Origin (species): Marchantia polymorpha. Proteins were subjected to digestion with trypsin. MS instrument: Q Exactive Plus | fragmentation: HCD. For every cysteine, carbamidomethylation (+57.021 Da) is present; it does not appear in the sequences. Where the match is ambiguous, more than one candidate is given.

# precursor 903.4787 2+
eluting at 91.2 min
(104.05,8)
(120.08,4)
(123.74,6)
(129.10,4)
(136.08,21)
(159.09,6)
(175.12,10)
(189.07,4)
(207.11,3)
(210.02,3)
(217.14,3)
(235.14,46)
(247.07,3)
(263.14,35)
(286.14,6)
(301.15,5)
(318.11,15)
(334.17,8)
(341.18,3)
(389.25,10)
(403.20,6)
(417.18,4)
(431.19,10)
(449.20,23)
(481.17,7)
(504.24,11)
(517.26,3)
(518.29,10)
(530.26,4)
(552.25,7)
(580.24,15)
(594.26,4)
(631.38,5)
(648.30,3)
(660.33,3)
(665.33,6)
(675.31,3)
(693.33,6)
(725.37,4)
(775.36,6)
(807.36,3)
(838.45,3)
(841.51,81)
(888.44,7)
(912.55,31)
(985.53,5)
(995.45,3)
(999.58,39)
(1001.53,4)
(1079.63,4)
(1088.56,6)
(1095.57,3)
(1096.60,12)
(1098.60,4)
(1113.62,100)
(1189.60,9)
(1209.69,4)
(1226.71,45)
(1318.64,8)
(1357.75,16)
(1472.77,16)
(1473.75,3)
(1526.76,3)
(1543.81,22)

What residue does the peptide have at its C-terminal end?
Arginine (R)

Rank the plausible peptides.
{"YVADMINSAPLLETLR": "99%"}

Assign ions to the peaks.
104.05 = immonium M; 136.08 = immonium Y; 175.12 = y1; 235.14 = a2; 247.07 = int(DM); 263.14 = b2; 286.14 = int(VAD); 318.11 = int(ADM); 334.17 = b3; 389.25 = y3; 417.18 = int(VADM); 431.19 = b4-H2O; 449.20 = b4; 518.29 = y4; 552.25 = a5; 580.24 = b5; 631.38 = y5; 665.33 = a6; 675.31 = b6-H2O; 693.33 = b6; 841.51 = y7; 912.55 = y8; 999.58 = y9; 1096.60 = y10-NH3; 1113.62 = y10; 1226.71 = y11; 1357.75 = y12; 1472.77 = y13; 1543.81 = y14
Likely interfering peptide: GMLWETSLLDADEGIR (2+, m/z 903.44): 189.07 = b2; 660.33 = y6; 775.36 = y7; 888.44 = y8; 1088.56 = y10; 1189.60 = y11; 1318.64 = y12